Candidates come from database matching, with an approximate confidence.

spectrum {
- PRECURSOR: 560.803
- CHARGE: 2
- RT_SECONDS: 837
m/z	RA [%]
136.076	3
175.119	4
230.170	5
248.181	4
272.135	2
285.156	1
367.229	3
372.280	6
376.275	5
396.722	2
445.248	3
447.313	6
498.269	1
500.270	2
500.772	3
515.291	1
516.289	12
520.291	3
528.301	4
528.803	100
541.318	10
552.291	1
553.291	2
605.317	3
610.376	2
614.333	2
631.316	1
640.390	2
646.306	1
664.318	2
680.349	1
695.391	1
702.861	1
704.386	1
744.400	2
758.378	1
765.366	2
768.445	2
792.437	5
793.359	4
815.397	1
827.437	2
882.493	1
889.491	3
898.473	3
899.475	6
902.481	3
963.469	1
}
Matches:
1) (+229.16)-M(+15.99)IDVQNR, 90%
Formula: C43[13C]4H82N13[15N]O15S
Calculated monoisotopic mass: 1119.5909 Da
Intensity explained: 61%
Cleavages seen: 5 of 6
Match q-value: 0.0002
Organism: Homo sapiens
Observed mass: 1119.591 Da
Annotated peaks:
* 175.119 = y1
* 516.289 = y4
* 631.316 = y5
* 744.400 = y6
* 605.317 = b3
* 704.386 = b4
* 272.135 = y2-NH3
* 541.318 = b3-CH4SO
* 640.390 = b4-CH4SO
* 768.445 = b5-CH4SO
* 882.493 = b6-CH4SO
* 528.803 = parent-CH4SO²⁺
* 552.291 = parent-NH3²⁺
* 230.170 = cleaved tag

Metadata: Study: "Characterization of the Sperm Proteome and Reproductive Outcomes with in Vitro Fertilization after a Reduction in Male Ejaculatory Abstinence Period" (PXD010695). Sample organism: Homo sapiens. Sample details: material: sperm from semen; clinical group: normal. The proteins had been digested by trypsin. MS2 spectra: HCD, acquired on Orbitrap Fusion.